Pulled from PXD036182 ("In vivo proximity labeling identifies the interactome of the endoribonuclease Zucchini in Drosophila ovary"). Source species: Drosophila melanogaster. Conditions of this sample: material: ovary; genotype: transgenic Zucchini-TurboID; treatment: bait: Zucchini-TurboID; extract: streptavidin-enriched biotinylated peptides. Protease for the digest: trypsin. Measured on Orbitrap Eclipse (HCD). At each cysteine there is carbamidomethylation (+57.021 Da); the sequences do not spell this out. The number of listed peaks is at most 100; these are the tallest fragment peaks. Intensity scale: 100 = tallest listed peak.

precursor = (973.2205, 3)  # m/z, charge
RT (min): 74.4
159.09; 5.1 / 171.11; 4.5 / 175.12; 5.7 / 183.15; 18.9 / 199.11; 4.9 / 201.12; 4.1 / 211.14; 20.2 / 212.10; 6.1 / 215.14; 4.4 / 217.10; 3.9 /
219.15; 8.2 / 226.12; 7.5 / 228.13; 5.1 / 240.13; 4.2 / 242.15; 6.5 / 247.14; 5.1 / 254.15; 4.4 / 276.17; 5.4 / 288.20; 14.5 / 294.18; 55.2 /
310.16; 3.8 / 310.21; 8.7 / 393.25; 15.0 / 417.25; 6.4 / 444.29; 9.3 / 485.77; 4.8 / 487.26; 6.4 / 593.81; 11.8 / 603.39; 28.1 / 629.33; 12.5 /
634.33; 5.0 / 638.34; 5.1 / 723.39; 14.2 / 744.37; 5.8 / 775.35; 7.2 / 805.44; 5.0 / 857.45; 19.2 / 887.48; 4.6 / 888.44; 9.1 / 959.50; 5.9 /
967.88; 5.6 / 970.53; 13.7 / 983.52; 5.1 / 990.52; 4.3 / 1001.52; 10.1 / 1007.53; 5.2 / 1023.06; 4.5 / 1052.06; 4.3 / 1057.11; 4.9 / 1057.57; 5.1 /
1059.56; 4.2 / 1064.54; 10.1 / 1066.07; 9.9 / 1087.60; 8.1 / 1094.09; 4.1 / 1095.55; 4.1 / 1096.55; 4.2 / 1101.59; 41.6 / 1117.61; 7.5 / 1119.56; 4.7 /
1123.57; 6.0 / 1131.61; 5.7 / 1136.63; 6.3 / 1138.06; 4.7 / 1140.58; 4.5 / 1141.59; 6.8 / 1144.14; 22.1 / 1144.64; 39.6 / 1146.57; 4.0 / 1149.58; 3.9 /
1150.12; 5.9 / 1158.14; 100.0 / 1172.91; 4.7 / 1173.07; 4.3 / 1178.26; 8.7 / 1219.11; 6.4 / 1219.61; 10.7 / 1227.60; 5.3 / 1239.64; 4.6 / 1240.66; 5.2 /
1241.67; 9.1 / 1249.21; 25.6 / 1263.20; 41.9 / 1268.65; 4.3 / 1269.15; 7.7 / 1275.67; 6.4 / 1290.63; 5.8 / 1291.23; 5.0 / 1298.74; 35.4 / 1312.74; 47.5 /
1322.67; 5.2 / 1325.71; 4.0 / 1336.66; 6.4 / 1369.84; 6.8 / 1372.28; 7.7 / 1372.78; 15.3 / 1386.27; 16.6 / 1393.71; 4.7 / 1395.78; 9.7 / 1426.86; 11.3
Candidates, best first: {"FVGPFTRPVVTIMTLRNNSALPLVFK": 0.90}
PTMs: none
Monoisotopic mass: 2916.6412 Da
Bond coverage: 8 of 25
Protein: LD30122p (Vap33, Q9W4N8)
Protein's organism: Drosophila melanogaster
Precursor neutral mass: 2916.640 Da
Fragment annotation: int(LP-CO) (183.15), int(VT) (201.12), int(LP) (211.14), int(TI) (215.14), a(2) (219.15), b(2) (247.14), int(VGP) (254.15), a(3) (276.17), y(2) (294.18), int(PLV) (310.21), y(3) (393.25), y(5) (603.39), b(7) (805.44), y(19)^2 (1057.11), b(19)-NH3^2 (1057.57), b(19)^2 (1066.07), b(20)^2 (1101.59), b(21)^2 (1158.14), b(23)^2 (1263.20), y(23)-H2O^2 (1298.74), b(24)^2 (1312.74), b(25)^2 (1386.27)